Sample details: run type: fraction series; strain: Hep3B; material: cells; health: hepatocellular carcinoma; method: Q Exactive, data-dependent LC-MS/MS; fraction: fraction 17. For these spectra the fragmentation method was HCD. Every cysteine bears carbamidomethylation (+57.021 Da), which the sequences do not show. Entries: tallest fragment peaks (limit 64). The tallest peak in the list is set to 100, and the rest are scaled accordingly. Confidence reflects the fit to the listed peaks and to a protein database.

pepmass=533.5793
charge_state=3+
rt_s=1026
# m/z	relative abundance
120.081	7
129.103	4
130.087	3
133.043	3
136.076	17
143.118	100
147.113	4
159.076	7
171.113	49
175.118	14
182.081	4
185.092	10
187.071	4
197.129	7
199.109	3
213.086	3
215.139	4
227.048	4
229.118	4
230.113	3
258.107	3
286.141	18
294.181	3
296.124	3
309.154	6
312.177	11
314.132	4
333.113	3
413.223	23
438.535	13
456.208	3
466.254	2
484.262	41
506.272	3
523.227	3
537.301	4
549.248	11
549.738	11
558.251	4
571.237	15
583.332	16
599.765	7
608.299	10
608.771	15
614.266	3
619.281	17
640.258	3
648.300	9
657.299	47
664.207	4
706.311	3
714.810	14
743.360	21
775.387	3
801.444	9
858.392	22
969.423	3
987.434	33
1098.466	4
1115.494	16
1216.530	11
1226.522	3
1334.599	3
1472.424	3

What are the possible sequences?
GLDPTQEDCVATHR - 99%

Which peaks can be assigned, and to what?
ion	m/z
y1 +R	175.118
y2 +H	312.177
y3 +T	413.223
y4 +A	484.262
y5 +V	583.332
y6 +C	743.360
y7 +D	858.392
y8 +E	987.434
y9 +Q	1115.494
y9^2	558.251
y10 +T	1216.530
y10^2	608.771
y11^2 +P	657.299
y11^3	438.535
y12^2 +D	714.810
b2 +GL	171.113
b3 +D	286.141
y4-H2O	466.254
y8-H2O	969.423
y9-NH3	1098.466
y9-H2O^2	549.248
y9-NH3^2	549.738
y10-H2O^2	599.765
y11-H2O^2	648.300
a2	143.118
DP-CO internal	185.092
PT internal	199.109
DP internal	213.086
LD internal	229.118
TQ internal	230.113
QE internal	258.107
DPT-H2O internal	296.124
DPT internal	314.132
PTQE internal	456.208
PTQED internal	571.237
immonium C(cam)	133.043